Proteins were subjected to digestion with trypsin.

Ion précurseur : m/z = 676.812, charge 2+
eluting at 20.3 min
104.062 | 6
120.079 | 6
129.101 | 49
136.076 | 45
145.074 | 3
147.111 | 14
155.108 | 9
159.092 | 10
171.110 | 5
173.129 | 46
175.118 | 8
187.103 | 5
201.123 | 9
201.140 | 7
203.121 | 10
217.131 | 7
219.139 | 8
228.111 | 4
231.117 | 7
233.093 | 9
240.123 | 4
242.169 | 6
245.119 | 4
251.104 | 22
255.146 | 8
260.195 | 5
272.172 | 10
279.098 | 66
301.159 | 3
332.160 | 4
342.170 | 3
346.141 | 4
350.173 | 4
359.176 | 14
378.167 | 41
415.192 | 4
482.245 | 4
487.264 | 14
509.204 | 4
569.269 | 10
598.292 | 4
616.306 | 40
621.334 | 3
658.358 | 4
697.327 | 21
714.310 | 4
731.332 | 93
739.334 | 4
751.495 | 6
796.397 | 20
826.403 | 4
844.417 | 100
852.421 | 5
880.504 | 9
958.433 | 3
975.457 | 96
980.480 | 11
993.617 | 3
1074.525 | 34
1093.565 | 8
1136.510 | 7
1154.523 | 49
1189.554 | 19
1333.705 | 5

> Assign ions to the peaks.
175.12 is y1; 272.17 is y2; 487.26 is y4; 616.31 is y5; 731.33 is y6; 844.42 is y7; 975.46 is y8; 1074.53 is y9; 1189.55 is y10; 279.10 is b2; 378.17 is b3; 509.20 is b4; 255.15 is y2-NH3; 598.29 is y5-H2O; 714.31 is y6-NH3; 826.40 is y7-H2O; 958.43 is y8-NH3; 251.10 is a2; 350.17 is a3; 203.12 is internal VM-CO; 231.12 is internal VM; 346.14 is internal DVM; 136.08 is imm Y

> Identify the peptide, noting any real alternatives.
1. YDVMIDEQSPR (99%)

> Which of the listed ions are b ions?
b2, b3 and b4.

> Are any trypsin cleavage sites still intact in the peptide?
No missed cleavages.

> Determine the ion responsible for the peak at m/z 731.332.
That peak, m/z 731.332, is y6: the last 6 residues (DEQSPR), charge 1+.